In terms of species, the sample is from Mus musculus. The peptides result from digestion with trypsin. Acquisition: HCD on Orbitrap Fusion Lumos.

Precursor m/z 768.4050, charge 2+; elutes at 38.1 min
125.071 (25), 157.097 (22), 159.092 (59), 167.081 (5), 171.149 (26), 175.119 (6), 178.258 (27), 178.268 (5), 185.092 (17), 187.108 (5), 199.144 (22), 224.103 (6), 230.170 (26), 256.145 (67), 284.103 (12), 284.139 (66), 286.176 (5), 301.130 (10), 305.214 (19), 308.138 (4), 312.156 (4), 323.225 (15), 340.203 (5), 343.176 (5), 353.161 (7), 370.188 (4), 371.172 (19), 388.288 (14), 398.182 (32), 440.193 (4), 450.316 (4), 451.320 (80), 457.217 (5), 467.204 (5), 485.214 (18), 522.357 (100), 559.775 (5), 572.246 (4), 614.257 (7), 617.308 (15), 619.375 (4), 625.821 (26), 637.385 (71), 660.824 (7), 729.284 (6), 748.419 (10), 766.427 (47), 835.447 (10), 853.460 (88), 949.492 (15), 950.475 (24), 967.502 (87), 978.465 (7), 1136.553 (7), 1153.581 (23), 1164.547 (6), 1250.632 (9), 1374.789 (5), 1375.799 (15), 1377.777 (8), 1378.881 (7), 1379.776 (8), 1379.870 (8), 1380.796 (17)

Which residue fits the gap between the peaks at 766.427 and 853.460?
A residue mass of 87.032, that of serine (S), matches the observed gap of 87.033.

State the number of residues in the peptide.
11 residues in total.

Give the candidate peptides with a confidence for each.
VVSPWNSEDAK[TMTpro], high, 99%

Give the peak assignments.
157.097 internal-SP-28, 159.092 imm W, 167.081 internal-SP-18, 171.149 a2, 185.092 internal-SP, 187.108 internal-VS, 199.144 b2, 256.145 internal-PW-28, 284.139 internal-PW, 286.176 b3, 301.130 internal-WN, 305.214 whole tag, 353.161 internal-SPW-18, 371.172 internal-SPW, 398.182 internal-PWN, 451.320 y1, 485.214 internal-SPWN, 522.357 y2, 614.257 internal-PWNSE, 617.308 y8-17^2, 619.375 y3-18, 625.821 y8^2, 637.385 y3, 660.824 y9-17^2, 729.284 internal-PWNSED, 748.419 y4-18, 766.427 y4, 835.447 y5-18, 853.460 y5, 949.492 y6-18, 950.475 y6-17, 967.502 y6, 1136.553 y7-17, 1153.581 y7, 1250.632 y8

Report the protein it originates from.
Pyruvate dehydrogenase E1 component subunit beta, mitochondrial (Pdhb, Q9D051), residues 174 to 184.

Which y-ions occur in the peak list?
y1, y2, y3, y4, y5, y6, y7 and y8.

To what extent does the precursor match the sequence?
The error is +0.2 ppm, given a calculated m/z of 768.4049.

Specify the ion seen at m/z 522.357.
What appears at m/z 522.357 is y2, namely the last 2 residues (AK), charge 1+.